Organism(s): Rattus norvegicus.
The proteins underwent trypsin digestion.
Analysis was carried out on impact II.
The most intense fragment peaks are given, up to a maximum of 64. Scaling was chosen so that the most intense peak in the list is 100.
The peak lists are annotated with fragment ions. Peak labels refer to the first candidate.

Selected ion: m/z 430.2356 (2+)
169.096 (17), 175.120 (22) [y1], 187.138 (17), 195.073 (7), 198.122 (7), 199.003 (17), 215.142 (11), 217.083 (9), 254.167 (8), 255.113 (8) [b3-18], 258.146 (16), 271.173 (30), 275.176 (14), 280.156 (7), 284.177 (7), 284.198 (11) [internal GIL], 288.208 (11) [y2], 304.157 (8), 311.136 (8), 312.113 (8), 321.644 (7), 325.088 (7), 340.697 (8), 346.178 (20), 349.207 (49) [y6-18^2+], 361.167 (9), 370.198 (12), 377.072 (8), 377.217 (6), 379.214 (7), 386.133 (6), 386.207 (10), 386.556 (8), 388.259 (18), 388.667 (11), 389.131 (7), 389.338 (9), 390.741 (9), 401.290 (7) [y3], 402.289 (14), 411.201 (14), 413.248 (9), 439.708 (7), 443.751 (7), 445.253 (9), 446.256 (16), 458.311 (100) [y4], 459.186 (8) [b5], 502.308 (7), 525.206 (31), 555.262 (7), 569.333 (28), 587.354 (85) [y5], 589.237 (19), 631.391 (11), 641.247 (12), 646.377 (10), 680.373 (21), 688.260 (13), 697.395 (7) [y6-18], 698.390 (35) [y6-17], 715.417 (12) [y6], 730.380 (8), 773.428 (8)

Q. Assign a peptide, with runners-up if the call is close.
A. SGQEGILR
ID confidence: 0.99
Other candidates: none found